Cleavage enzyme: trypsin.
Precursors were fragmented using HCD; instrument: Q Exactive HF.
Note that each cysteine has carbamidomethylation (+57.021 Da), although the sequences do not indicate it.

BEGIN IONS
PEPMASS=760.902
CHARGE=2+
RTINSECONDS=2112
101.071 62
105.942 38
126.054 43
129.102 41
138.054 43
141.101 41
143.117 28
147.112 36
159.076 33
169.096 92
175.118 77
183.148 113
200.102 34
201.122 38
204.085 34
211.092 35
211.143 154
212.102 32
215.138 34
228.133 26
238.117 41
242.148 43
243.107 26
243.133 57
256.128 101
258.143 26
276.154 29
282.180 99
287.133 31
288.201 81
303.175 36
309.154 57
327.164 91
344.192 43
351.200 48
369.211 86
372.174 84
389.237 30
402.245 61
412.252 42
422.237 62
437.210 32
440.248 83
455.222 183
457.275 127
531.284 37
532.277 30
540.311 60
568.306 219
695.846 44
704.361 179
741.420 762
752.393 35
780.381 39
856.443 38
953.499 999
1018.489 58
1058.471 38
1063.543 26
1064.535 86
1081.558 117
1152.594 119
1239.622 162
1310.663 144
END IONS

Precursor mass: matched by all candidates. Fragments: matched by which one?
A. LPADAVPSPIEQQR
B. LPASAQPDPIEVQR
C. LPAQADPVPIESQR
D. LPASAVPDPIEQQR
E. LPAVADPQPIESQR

B
Matched fragment ions of the b and y series: 7 for A, 18 for B, 7 for C, 11 for D and 7 for E.

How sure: 0.99
Fragment matches: 101.071 [Q immonium]; 141.101 [internal PA-CO]; 159.076 [internal AS]; 169.096 [internal PA]; 175.118 [y(1)]; 183.148 [a(2)]; 200.102 [internal AQ]; 211.143 [b(2)]; 215.138 [internal IE-CO]; 228.133 [internal VQ]; 238.117 [internal PAS-H2O]; 243.133 [internal IE]; 256.128 [internal PAS]; 282.180 [b(3)]; 287.133 [internal SAQ]; 303.175 [y(2)]; 327.164 [internal PASA]; 351.200 [b(4)-H2O]; 369.211 [b(4)]; 402.245 [y(3)]; 412.252 [a(5)]; 422.237 [b(5)-H2O]; 440.248 [b(5)]; 455.222 [internal PASAQ]; 531.284 [y(4)]; 532.277 [y(9)-H2O^2]; 540.311 [a(6)]; 568.306 [b(6)]; 695.846 [y(13)-NH3^2]; 704.361 [y(13)^2]; 741.420 [y(6)]; 752.393 [p-NH3^2]; 780.381 [b(8)]; 856.443 [y(7)]; 953.499 [y(8)]; 1063.543 [y(9)-H2O]; 1064.535 [y(9)-NH3]; 1081.558 [y(9)]; 1152.594 [y(10)]; 1239.622 [y(11)]; 1310.663 [y(12)]